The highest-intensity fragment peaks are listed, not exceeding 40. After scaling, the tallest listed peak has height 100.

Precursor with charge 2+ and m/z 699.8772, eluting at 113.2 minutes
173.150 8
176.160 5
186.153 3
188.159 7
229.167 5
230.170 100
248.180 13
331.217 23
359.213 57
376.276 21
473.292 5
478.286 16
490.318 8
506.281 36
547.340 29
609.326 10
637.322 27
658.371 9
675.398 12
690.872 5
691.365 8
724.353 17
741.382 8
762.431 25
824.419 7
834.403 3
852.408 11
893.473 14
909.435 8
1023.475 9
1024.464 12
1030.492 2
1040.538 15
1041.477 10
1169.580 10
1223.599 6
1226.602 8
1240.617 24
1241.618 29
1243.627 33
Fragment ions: y1 +K[TMT6plex] = 376.276, y2 +N = 490.318, y3 +G = 547.340, y4 +Q = 675.398, y5 +S = 762.431, y6 +M = 893.473, y7 +F = 1040.538, b1 +[TMT6plex]-E = 359.213, b2 +F = 506.281, b3 +M = 637.322, b4 +S = 724.353, b5 +Q = 852.408, b6 +G = 909.435, b7 +N = 1023.475, y2-NH3 = 473.292, y4-NH3 = 658.371, b5-H2O = 834.403, a1 = 331.217, a2 = 478.286, a3 = 609.326, a5 = 824.419, p-H2O++ = 690.872, p-NH3++ = 691.365, whole tag = 230.170
Ranking:
1) [TMT6plex]-EFMSQGNK[TMT6plex]	very strong, 99%
PTMs: a TMT 6/10/11-plex tag on the N-terminus and a TMT 6/10/11-plex tag on K8
Calculated mass: 1397.7379 Da
Matched intensity: 72%
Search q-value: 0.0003
Source protein: Complement C1r subcomponent (C1R, P00736)
Residues: 104-111
Order taken from the database: none

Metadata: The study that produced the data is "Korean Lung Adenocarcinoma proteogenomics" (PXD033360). The origin of the sample is Homo sapiens. Sample conditions: material: lung tissue; clinical group: never-smoker lung adenocarcinoma without EGFR or ALK alteration; extract: tryptic peptides, high-pH reversed-phase fraction, global proteome; fraction: 23. The sample was digested using trypsin. Peptides were fragmented with HCD and the spectra were recorded on Q Exactive.